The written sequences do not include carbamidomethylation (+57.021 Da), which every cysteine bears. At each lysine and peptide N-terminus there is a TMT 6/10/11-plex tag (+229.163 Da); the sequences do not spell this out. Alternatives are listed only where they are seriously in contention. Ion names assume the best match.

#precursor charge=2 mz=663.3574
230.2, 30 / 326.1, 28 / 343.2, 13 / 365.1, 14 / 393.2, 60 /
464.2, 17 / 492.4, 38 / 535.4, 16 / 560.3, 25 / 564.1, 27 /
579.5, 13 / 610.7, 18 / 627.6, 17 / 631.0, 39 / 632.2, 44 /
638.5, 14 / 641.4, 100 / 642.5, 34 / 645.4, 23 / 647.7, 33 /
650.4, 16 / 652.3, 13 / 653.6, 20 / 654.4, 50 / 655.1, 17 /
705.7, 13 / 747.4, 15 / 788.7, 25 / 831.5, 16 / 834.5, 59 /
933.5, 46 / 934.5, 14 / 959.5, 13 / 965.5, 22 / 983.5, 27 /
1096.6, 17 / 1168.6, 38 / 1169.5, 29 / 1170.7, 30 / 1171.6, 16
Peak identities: 326.1 y(3)-NH3; 343.2 y(3); 365.1 a(1) or y(7)-H2O++; 393.2 b(1); 464.2 a(2); 492.4 b(2); 579.5 b(3); 650.4 b(4); 654.4 parent-H2O++; 747.4 y(7); 834.5 y(8); 933.5 y(9); 934.5 y(9) M+1; 965.5 b(7)-H2O; 983.5 b(7)
Suggested sequence: YVSAMTTPAR
P(correct): 99%
Next best: n/a
Modified residues: only the fixed ones; Molecular formula: C55[13C]4H97N14[15N]O17S; Monoisotopic mass: 1324.7012 Da; Explained intensity: 39%; Species: Homo sapiens; Measured neutral mass: 1324.700 Da

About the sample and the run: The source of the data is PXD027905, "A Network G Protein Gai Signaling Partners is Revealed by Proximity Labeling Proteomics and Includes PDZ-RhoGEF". organism=Homo sapiens. Enzyme used for proteolysis: trypsin. Acquisition details: instrument Orbitrap Fusion, fragmentation CID. Expect fragment mass errors of up to 0.5 m/z.